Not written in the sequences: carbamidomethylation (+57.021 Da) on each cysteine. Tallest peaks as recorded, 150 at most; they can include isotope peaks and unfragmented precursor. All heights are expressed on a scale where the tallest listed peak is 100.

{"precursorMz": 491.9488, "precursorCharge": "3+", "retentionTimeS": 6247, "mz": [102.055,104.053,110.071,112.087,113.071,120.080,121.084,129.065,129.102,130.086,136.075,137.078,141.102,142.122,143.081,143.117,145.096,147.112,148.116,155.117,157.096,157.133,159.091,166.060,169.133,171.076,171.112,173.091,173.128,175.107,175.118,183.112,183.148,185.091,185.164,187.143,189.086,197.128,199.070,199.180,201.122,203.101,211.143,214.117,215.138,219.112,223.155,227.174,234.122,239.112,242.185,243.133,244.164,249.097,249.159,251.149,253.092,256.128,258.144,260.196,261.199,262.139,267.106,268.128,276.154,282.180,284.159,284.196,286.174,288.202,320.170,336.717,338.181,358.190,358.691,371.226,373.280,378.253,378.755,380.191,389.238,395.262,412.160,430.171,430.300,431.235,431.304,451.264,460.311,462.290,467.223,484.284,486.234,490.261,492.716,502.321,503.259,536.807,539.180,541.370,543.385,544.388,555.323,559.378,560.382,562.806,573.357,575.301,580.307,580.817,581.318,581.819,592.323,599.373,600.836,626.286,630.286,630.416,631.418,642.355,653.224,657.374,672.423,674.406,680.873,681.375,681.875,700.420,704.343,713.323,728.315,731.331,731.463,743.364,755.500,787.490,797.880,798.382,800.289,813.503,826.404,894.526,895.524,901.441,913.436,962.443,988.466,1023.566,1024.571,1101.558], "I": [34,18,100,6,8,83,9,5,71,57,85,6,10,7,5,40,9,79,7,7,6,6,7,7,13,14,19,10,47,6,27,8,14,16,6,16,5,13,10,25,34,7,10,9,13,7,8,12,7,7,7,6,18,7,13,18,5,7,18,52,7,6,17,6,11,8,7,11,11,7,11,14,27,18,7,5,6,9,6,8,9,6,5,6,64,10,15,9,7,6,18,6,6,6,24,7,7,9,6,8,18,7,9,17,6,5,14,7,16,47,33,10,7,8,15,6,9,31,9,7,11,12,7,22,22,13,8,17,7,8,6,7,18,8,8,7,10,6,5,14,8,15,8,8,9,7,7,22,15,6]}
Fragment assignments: 147.112 -> y1 +K, 260.196 -> y2 +L, 373.280 -> y3 +L, 187.143 -> y3++, 430.300 -> y4 +G, 543.385 -> y5 +I, 630.416 -> y6 +S, 731.463 -> y7 +T, 894.526 -> y8 +Y, 1023.566 -> y9 +E, 580.817 -> y10++ +H, 680.873 -> y12++ +SL, 201.122 -> b2 +LS, 451.264 -> b4 +LH, 580.307 -> b5 +E, 743.364 -> b6 +Y, 1101.558 -> b10, 129.102 -> y1-H2O, 130.086 -> y1-NH3, 242.185 -> y2-H2O, 183.112 -> b2-H2O, 826.404 -> b7-H2O, 913.436 -> b8-H2O, 173.128 -> a2, 143.117 -> int. IG-CO, 171.076 -> int. TS-H2O, 171.112 -> int. IG, 189.086 -> int. TS, 199.180 -> int. LL-CO, 223.155 -> int. LH-CO, 227.174 -> int. LL, 239.112 -> int. HE-CO, 249.097 -> int. HE-H2O, 251.149 -> int. LH, 258.144 -> int. SIG, 267.106 -> int. HE, 284.196 -> int. IGL, 320.170 -> int. SLH-H2O, 338.181 -> int. SLH, 371.226 -> int. SIGL, 380.191 -> int. LHE, 412.160 -> int. HEY-H2O, 430.171 -> int. HEY, 467.223 -> int. SLHE, 102.055 -> Imm-E, 110.071 -> Imm-H, 136.075 -> Imm-Y, 137.078 -> Imm-Y 13C, 148.116 -> y1 13C, 261.199 -> y2 13C, 431.304 -> y4 13C, 544.388 -> y5 13C, 581.318 -> y10++ 13C, 581.819 -> y10++ 13C2, 631.418 -> y6 13C, 681.375 -> y12++ 13C, 681.875 -> y12++ 13C2, 895.524 -> y8 13C, 1024.571 -> y9 13C
Match: LSLHEYTSIGLLK
Estimated probability: 0.99
Elemental formula: C68H112N16O20 | Theoretical neutral mass: 1472.8239 Da | Error: +0.5 ppm | Explained intensity: 59% | Protein's organism: Sparus aurata | Precursor neutral mass: 1472.825 Da | Termini: one end was not made by the enzyme

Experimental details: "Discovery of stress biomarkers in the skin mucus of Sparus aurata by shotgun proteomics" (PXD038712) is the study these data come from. The specimen is from Sparus aurata. Digest: trypsin. The measurements were made on Q Exactive.